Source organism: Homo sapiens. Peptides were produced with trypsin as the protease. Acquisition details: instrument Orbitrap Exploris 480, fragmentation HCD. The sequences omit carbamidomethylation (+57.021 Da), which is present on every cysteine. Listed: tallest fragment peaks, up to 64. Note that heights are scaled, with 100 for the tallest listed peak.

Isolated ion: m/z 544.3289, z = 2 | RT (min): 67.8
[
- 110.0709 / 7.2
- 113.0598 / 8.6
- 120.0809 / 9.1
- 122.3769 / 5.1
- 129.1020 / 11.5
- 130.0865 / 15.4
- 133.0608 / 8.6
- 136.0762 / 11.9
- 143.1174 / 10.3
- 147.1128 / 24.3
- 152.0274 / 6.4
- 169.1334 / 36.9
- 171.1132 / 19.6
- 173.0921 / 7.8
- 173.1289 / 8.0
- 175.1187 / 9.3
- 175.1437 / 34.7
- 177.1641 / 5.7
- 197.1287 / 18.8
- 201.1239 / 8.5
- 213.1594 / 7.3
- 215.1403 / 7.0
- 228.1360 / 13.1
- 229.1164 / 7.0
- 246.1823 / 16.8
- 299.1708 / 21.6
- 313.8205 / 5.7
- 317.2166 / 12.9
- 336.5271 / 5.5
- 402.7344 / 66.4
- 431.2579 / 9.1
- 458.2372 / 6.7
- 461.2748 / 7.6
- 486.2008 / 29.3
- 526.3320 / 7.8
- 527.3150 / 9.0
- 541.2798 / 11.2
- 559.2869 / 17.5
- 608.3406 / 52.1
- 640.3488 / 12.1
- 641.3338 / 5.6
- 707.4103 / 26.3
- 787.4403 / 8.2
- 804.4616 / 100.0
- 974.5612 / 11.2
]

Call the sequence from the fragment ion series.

A neutral mass of 1086.643 Da follows from the precursor at m/z 544.3289 with charge 2+.

y series from the C-terminal end, starting value H2O + H+ (19.018):
y1 147.1128: +128.0950 = K
y2 246.1823: +99.0695 = V
y4 461.2748: +215.0925 = possibly N + T, or Q + S
y5 608.3406: +147.0658 = F
y6 707.4103: +99.0697 = V
y7 804.4616: +97.0513 = P
y9 974.5612: +170.0996 = possibly A + V, or G + L/I
Intact peptide (MH+) less the final y ion: 113.09 = L/I

From these steps alone: L<170.0996>PVF<215.0925>VK. Leu and Ile weigh the same, so both are written L.

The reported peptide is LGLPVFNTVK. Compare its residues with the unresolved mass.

- GL: calculated 170.106, observed 170.0996
- NT: calculated 215.091, observed 215.0925
Calculated mass 1086.644 Da; observed 1086.643 Da.

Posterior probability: 0.99
Peak identities: y7 = 804.4616, y7^2 = 402.7344, y5 = 608.3406, int(PV-CO) = 169.1334, y6 = 707.4103, y1 = 147.1128, b2 = 171.1132, int(PV) = 197.1287, int(PVFNT) = 559.2869, y2 = 246.1823, y1-NH3 = 130.0865, y1-H2O = 129.1020, y9 = 974.5612, a2 = 143.1174, Imm-F = 120.0809, int(TV) = 201.1239, y7-NH3 = 787.4403, int(TV-CO) = 173.1289, y4 = 461.2748, int(PVFN) = 458.2372